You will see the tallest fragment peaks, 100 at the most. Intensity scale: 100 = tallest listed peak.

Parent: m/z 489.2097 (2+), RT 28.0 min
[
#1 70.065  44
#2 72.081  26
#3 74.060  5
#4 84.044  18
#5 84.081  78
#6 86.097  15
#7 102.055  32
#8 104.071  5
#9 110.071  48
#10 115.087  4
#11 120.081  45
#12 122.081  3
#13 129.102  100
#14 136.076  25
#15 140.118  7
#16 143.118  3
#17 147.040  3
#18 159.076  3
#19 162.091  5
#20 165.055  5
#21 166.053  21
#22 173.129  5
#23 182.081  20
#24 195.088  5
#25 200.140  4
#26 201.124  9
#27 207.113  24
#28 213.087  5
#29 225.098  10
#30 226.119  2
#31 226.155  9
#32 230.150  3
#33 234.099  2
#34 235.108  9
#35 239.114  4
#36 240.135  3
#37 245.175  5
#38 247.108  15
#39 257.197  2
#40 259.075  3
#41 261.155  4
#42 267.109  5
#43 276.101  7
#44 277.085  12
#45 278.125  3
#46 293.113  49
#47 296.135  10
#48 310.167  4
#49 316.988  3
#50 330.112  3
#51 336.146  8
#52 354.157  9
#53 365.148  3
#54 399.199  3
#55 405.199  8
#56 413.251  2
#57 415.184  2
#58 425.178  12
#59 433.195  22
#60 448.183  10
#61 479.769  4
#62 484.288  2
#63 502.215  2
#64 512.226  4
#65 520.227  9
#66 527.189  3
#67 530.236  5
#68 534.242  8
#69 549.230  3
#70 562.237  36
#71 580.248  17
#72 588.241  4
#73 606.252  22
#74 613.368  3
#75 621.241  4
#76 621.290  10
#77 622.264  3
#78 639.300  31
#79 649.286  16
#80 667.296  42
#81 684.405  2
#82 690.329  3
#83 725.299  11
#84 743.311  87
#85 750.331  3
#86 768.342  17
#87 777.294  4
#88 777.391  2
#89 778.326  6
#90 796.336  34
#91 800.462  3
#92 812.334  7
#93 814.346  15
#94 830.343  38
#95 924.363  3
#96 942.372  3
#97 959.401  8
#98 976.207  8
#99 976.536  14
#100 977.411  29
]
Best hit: FSHGTHEY
Estimated confidence: high
Other candidates: -
Mods: none | Molecular formula: C44H56N12O14 | Calculated monoisotopic mass: 976.4039 Da | Explained intensity: 52% | Bonds covered: 7 of 7 | Protein: Pyruvate kinase PKM (PKM, P14618) | Location: 76-83 | Observed mass: 976.405 Da
What each peak is: {"Imm-T": 74.060, "Imm-E-18": 84.044, "Imm-E": 102.055, "Imm-H": 110.071, "Imm-F": 120.081, "Imm-Y": 136.076, "y1": 182.081, "a2": 207.113, "b2": 235.108, "internal HGT-18": 278.125, "y2-18": 293.113, "internal HGT": 296.135, "b3-18": 354.157, "internal GTHE": 425.178, "internal HGTH": 433.195, "y3": 448.183, "b5-18": 512.226, "b5": 530.236, "y4": 549.230, "y5-18": 588.241, "y5": 606.252, "a6": 639.300, "b6-18": 649.286, "b6": 667.296, "y6-18": 725.299, "y6": 743.311, "a7": 768.342, "b7-18": 778.326, "b7": 796.336, "y7-18": 812.334, "y7": 830.343, "parent": 977.411}
Apparently also in the isolation window: VTKGNIAQM[Oxidation] (2+), giving y1 166.053, b2 201.124, y3 365.148, b6 613.368, b7 684.405, y7 777.391

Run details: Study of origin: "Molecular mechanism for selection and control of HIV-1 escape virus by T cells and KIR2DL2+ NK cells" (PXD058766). Organisms in this study: Homo sapiens and Human immunodeficiency virus 1. Conditions of this sample: strain: CD4.221-C*12:02; material: B lymphoblastoid cells; treatment: HIV-1 NL4-3 PolV472A infection; genotype: virus Pol V472A mutant; time: 3 days post infection; extract: HLA class I peptides (W6/32 immunoprecipitation); fraction: even fraction pool. The experiment did not involve protease digestion of the sample. Instrument = Q Exactive HF.